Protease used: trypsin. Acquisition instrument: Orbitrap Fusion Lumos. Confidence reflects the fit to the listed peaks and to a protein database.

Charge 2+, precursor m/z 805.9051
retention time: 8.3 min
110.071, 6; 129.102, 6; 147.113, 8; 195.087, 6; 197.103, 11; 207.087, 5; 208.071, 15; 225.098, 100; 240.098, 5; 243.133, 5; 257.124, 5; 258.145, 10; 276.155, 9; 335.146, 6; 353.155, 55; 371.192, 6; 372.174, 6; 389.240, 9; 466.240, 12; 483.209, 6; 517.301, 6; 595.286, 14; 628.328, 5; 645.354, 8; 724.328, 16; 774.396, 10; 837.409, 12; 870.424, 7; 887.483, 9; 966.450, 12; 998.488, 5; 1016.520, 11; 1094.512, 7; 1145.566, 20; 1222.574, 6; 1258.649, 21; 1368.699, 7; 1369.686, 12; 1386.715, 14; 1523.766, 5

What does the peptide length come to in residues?
The peptide has 13 residues.

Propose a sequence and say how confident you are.
SHQIEELEQQIEK 99%

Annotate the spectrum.
110.071 → Imm-H
129.102 → y1-H2O
147.113 → y1
197.103 → a2
207.087 → b2-H2O
225.098 → b2
243.133 → int IE
257.124 → int QQ
258.145 → y2-H2O
276.155 → y2
335.146 → b3-H2O
353.155 → b3
371.192 → int QIE
372.174 → int IEE
389.240 → y3
466.240 → b4
517.301 → y4
595.286 → b5
628.328 → y5-NH3
645.354 → y5
724.328 → b6
774.396 → y6
837.409 → b7
887.483 → y7
966.450 → b8
1016.520 → y8
1094.512 → b9
1145.566 → y9
1222.574 → b10
1258.649 → y10
1368.699 → y11-H2O
1369.686 → y11-NH3
1386.715 → y11
1523.766 → y12

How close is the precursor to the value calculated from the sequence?
Theory gives m/z 805.9047; the error is then +0.5 ppm.

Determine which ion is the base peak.
The ion observed at m/z 225.098 is b2. It represents the first 2 residues (SH), charge 1+.

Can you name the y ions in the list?
y1, y2, y3, y4, y5, y6, y7, y8, y9, y10, y11 and y12.

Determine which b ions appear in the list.
b2, b3, b4, b5, b6, b7, b8, b9 and b10.